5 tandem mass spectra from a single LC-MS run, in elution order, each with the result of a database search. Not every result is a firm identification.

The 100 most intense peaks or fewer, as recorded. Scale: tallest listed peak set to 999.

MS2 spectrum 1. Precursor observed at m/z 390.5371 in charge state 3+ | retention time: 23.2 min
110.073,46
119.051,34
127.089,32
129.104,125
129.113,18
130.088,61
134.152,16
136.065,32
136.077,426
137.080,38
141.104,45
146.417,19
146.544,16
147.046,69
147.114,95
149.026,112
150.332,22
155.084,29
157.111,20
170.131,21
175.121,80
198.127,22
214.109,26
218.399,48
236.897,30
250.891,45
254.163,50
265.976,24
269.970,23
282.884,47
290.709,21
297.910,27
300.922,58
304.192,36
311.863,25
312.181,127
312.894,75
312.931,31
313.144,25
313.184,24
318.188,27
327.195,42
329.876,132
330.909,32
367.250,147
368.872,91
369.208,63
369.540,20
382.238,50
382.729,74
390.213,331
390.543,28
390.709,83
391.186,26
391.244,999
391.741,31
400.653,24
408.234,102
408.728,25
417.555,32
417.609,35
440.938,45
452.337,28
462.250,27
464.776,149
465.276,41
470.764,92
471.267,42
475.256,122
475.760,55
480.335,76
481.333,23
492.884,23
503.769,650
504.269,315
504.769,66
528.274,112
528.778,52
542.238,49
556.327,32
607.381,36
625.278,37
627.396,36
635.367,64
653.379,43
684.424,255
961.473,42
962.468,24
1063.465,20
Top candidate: RPIIM[+15.9949]DDHR picked at isotope +1 (0.85)
Precursor neutral mass: 1168.589 Da (M+1 peak)
Annotated peaks:
b3: 367.25
y2: 312.18
precursor-CH4SO+++: 368.87
y1: 175.12
b4: 480.34
precursor-CH4SO+++ M+1: 369.21
b2: 254.16
y4: 542.24
imm H: 110.07
y5-CH4SO: 625.28
a4: 452.34
y3++: 214.11
b4 M+1: 481.33
y1-H2O: 157.11
precursor-CH4SO+++ M+2: 369.54
a1: 129.11

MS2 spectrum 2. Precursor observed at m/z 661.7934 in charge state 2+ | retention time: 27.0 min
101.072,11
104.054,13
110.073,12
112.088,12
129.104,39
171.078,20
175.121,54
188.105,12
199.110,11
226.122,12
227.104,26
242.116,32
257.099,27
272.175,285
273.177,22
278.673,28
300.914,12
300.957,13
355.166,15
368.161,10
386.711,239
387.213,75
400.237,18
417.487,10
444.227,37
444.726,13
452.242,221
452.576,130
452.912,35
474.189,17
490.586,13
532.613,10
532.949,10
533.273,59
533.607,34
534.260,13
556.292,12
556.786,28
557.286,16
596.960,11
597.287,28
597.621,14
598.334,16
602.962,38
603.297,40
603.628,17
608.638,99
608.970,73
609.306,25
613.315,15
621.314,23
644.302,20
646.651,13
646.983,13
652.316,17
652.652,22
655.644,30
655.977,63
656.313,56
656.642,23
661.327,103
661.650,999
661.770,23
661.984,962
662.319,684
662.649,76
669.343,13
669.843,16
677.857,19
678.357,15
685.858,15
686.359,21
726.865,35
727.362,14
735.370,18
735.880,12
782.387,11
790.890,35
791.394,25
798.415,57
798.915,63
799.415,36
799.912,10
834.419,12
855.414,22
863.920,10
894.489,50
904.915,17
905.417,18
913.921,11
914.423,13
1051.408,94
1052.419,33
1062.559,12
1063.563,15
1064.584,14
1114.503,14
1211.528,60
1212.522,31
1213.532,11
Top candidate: KDDN[+0.9840]NSNFDPR (0.95)
Precursor neutral mass: 1321.572 Da
Annotated peaks:
y2: 272.18
b9: 1051.41
y1: 175.12
b9 M+1: 1052.42
b2-NH3: 227.10
y2 M+1: 273.18
b4: 474.19
imm R-NH3: 112.09
b2-H2O: 226.12

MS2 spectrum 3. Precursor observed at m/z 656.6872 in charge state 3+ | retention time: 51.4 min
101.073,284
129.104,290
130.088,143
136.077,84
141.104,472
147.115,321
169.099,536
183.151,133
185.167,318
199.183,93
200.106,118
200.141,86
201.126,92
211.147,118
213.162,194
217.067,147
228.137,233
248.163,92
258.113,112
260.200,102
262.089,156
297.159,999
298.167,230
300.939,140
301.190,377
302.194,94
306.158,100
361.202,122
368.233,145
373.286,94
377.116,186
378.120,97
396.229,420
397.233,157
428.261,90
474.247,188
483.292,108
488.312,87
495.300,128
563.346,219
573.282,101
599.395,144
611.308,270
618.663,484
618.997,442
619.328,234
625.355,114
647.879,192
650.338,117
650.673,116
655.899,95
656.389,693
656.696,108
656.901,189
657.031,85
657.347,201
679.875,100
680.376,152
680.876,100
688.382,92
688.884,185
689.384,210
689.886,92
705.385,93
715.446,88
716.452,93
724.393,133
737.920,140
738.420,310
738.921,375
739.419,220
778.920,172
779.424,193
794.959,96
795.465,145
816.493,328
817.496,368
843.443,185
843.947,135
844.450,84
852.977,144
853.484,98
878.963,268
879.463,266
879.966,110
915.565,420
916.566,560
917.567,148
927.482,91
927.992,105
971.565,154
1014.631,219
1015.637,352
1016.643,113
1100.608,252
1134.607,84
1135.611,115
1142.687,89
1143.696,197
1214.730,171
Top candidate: LPAEFDLTDKLIHGQNR picked at isotope +1 (0.90)
Precursor neutral mass: 1967.040 Da (M+1 peak)
Annotated peaks:
y16+++: 618.66
y16+++ M+1: 619.00
imm Q: 101.07
y5: 611.31
y15++: 878.96
y15++ M+1: 879.46
y16+++ M+2: 619.33
y13++ M+1: 779.42
y11++: 647.88
y4: 474.25
y14++: 843.44
y13++: 778.92
y14++ M+1: 843.95
y6: 724.39
a2: 183.15
b2: 211.15
y15++ M+2: 879.97
y8++: 483.29
y16++ M+1: 927.99
y5++: 306.16
y12++: 705.39
y16++: 927.48
y14++ M+2: 844.45

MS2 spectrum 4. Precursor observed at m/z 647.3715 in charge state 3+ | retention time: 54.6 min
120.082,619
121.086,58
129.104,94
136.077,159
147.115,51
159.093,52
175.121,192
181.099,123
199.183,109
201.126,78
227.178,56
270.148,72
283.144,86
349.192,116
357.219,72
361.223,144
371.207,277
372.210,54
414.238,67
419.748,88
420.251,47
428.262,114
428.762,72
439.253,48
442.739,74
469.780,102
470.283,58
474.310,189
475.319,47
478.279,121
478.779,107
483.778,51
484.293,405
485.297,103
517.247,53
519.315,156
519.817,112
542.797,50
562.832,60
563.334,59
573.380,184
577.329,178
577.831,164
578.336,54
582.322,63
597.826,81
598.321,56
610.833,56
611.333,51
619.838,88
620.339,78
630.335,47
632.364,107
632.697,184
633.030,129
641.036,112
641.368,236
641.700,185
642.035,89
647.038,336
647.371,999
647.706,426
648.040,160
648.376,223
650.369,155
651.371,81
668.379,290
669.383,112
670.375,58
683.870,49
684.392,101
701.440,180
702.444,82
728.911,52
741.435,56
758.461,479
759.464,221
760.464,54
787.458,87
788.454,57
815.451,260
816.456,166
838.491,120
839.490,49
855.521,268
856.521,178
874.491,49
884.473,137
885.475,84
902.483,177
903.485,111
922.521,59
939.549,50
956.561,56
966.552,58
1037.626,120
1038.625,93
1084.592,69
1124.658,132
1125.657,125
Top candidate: not identified
Precursor neutral mass: 1939.093 Da

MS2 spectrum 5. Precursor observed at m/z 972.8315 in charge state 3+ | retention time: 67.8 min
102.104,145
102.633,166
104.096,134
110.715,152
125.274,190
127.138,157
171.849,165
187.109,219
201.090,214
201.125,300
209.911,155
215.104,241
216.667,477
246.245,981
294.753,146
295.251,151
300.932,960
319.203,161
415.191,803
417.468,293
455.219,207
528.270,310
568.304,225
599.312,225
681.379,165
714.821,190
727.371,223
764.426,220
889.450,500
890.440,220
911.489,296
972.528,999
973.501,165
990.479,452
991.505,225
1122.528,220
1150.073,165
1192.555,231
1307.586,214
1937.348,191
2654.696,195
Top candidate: DVAEIAQPDEILLTVDAMTGQNAAETAK picked at isotope +2 (0.90)
Precursor neutral mass: 2915.473 Da (M+2 peak)
Annotated peaks:
b4: 415.19
y9: 889.45
y10: 990.48
b5: 528.27
y2-NH3: 201.13
b2: 215.10
y12: 1192.56
int(PDEIL): 568.30
b6: 599.31
b7: 727.37
a2: 187.11
y13: 1307.59
int(PDEI): 455.22
y22-NH3++: 1150.07
y3: 319.20

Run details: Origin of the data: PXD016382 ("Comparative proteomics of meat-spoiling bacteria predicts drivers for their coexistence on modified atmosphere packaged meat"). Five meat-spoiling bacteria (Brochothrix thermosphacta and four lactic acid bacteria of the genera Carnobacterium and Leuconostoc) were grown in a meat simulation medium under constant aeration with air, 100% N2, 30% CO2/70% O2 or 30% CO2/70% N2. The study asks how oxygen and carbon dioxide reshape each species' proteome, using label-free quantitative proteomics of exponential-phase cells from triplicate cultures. The sample: material: bacterial cells; medium: meat simulation medium; time: exponential growth phase. The proteins were cleaved with trypsin. The fragmentation method was HCD, and the measurements were made on Q Exactive HF-X.